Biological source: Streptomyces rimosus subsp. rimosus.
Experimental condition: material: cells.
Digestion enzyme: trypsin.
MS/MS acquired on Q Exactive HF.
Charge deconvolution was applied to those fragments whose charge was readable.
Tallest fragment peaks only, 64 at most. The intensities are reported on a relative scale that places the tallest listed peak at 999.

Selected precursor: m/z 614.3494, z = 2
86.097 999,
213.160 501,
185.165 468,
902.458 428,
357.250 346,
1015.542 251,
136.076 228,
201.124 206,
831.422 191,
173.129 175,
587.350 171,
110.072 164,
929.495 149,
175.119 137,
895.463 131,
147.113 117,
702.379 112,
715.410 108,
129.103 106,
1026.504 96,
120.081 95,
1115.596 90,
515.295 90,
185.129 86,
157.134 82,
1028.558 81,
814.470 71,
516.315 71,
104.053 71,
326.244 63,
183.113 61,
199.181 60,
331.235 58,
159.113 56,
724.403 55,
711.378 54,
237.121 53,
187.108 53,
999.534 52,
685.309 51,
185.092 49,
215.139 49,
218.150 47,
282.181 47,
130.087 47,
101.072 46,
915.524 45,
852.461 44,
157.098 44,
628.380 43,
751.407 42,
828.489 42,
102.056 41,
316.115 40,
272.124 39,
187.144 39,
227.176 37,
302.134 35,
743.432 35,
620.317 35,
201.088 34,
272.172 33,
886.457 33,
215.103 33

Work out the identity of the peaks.
86.097 is immonium L/I; 101.072 is immonium Q; 102.056 is immonium E; 129.103 is y1-H2O; 130.087 is y1-NH3; 147.113 is y1; 157.134 is internal IA-CO; 185.129 is internal IA; 185.165 is a2; 199.181 is internal LI-CO; 201.088 is internal AE; 201.124 is y2-NH3; 213.160 is b2; 218.150 is y2; 227.176 is internal LI; 316.115 is internal AED; 326.244 is b3; 331.235 is y3; 516.315 is y5; 587.350 is y6; 702.379 is y7; 831.422 is y8; 902.458 is y9; 1015.542 is y10

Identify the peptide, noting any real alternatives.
{"VLIAEDAGQLAK": "secure"}

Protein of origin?
Long-chain-fatty-acid--CoA ligase FadD15 (SRIMR7_27360, A0ABY3Z7D8), residues 124 to 135.